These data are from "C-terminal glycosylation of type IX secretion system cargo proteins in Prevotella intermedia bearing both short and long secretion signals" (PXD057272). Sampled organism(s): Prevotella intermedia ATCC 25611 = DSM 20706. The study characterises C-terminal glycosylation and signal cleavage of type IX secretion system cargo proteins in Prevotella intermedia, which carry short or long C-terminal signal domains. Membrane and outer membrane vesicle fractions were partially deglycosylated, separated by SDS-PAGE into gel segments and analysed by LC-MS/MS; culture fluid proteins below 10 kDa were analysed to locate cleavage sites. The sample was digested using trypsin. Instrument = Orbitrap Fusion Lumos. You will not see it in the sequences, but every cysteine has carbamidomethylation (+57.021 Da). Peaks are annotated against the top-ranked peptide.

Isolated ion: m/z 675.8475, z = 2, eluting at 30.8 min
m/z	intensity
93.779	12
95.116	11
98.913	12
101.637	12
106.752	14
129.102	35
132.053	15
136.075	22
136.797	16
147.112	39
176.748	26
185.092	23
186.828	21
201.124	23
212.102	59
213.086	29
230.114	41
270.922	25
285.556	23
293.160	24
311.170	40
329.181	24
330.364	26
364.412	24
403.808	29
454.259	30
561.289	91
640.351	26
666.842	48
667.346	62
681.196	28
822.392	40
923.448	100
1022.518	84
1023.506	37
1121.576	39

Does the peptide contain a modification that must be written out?
No, none.

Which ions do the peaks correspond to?
147.112,y1 +K
561.289,y5
822.392,y7 +FN
923.448,y8 +T
1022.518,y9 +V
1121.576,y10 +V
230.114,b2 +QT
329.181,b3 +V
129.102,y1-18
212.102,b2-18
213.086,b2-17
311.170,b3-18
666.842,precursor-18^2
185.092,internal PS
201.124,internal TV
667.346,precursor-18^2 13C

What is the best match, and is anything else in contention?
QTVVTFNPSETK
How sure: 99%